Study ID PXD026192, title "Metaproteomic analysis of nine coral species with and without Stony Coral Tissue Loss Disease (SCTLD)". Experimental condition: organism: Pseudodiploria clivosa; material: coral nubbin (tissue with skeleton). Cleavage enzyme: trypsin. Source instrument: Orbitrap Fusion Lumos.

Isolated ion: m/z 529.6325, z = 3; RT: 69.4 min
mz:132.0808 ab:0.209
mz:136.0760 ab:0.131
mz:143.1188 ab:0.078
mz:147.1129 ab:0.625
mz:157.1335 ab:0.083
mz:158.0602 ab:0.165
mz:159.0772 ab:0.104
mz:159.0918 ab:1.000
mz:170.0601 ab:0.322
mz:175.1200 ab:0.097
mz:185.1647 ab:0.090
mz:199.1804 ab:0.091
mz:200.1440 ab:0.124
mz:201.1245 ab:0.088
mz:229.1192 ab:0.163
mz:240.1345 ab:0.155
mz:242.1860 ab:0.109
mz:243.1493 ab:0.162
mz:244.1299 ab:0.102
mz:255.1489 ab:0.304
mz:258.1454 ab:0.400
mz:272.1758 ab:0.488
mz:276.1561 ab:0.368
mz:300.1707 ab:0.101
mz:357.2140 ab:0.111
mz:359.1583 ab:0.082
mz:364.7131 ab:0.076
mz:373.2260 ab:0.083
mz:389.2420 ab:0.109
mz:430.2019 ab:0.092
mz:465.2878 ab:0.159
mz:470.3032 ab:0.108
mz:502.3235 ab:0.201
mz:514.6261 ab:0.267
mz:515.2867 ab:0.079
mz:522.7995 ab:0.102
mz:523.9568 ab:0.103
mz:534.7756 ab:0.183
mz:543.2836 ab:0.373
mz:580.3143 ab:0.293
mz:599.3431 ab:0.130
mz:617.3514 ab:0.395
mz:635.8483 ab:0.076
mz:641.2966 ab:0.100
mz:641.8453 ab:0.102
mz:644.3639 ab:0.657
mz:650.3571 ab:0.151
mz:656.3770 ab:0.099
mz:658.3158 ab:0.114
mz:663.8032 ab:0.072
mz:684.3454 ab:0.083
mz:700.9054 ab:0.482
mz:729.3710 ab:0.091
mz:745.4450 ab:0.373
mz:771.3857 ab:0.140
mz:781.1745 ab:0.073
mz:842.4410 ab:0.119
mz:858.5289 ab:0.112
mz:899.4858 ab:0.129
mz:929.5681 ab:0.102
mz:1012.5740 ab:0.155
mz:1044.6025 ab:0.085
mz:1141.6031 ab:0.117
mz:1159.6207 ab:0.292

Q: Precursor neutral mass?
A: M = (m/z − 1.00728) × 3 = 1585.876 Da.

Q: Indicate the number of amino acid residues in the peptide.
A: The peptide is 13 residues long.

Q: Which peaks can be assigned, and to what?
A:
mz,ion
147.1129,y1
159.0918,W immonium
201.1245,int DL-CO
229.1192,int DL
242.1860,int LK
243.1493,y4-NH3 2+
244.1299,int KD
258.1454,y2-H2O
272.1758,a2
276.1561,y2
300.1707,b2
357.2140,int LKD
359.1583,int KDD
364.7131,y6-NH3 2+
373.2260,y6 2+
389.2420,y3
465.2878,y8 2+
502.3235,y4
522.7995,y9 2+
523.9568,p-NH3 3+
534.7756,b9-NH3 2+
580.3143,y10 2+
599.3431,y5-H2O
617.3514,y5
635.8483,y11-NH3 2+
641.2966,b5-NH3
644.3639,y11 2+
656.3770,b11 2+
658.3158,b5
700.9054,y12 2+
745.4450,y6
842.4410,b7
858.5289,y7
929.5681,y8
1044.6025,y9
1141.6031,y10-H2O
1159.6207,y10

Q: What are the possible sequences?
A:
1. WLKDDALKDLIEK (99%)

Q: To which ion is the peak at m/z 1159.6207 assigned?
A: At m/z 1159.6207: y10, corresponding to the last 10 residues (DDALKDLIEK), charge 1+.

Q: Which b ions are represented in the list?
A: b2, b5, b7 and b11.

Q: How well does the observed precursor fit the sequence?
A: The expected m/z is 529.6311, making the error +2.6 ppm.